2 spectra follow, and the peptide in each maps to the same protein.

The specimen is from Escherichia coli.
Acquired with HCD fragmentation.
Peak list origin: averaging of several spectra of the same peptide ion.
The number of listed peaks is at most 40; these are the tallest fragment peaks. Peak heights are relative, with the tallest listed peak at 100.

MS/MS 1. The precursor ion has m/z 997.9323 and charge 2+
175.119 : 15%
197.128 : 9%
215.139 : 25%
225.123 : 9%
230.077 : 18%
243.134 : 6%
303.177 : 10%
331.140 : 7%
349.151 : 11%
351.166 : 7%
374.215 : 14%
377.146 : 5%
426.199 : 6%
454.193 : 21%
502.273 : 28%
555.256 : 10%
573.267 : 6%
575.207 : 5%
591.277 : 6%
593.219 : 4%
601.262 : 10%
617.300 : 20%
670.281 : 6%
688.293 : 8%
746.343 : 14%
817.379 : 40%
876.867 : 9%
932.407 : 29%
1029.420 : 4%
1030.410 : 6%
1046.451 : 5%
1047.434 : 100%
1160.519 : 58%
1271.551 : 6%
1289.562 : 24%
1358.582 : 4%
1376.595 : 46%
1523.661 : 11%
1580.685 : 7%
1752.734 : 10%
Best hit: EIGN(deam)GFSELN(deam)DAEDQAQR [confident]
Fragment annotation:
y1: 175.119
a2: 215.139
b2-18: 225.123
internal-GN(deam)G: 230.077
b2: 243.134
y2: 303.177
y3: 374.215
internal-GN(deam)GF: 377.146
b5-18: 454.193
y4: 502.273
b6-18: 601.262
y5: 617.300
b7-18: 688.293
y6: 746.343
y7: 817.379
y16^2+: 876.867
y8: 932.407
y9-18: 1029.420
y9-17: 1030.410
y9: 1047.434
y10: 1160.519
y11-18: 1271.551
y11: 1289.562
y12-18: 1358.582
y12: 1376.595
y13: 1523.661
y14: 1580.685
y16: 1752.734

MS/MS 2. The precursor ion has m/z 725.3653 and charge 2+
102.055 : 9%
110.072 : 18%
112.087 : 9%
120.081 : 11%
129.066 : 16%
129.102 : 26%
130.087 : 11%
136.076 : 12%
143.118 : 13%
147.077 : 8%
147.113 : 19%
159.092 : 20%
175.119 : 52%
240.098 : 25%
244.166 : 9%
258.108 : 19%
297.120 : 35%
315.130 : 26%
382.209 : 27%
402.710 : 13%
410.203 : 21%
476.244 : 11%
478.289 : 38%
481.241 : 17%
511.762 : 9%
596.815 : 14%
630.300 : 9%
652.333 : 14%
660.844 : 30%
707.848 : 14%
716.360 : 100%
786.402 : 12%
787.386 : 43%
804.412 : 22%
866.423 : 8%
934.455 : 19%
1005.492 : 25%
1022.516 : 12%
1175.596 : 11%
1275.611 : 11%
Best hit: EQGIAFPNDFRR [confident]
Fragment annotation:
a1: 102.055
imm. R-17: 112.087
imm. F: 120.081
y1: 175.119
b2-18: 240.098
b2: 258.108
b3-18: 297.120
b3: 315.130
y6^2+: 402.710
b4-18: 410.203
y7^2+: 476.244
y3: 478.289
b5-18: 481.241
y8^2+: 511.762
y10^2+: 596.815
internal-PNDFR: 630.300
y11-17^2+: 652.333
y11^2+: 660.844
p-18^2+: 716.360
y6-18: 786.402
y6-17: 787.386
y6: 804.412
y7-17: 934.455
y8-17: 1005.492
y8: 1022.516
y10-17: 1175.596
b11: 1275.611

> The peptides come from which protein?
Lysine--tRNA ligase (lysS, P0A8N3).

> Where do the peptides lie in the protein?
EQGIAFPNDFRR (31-42), EIGNGFSELNDAEDQAQR (422-439).

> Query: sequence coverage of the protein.
30 of its 505 residues (6%).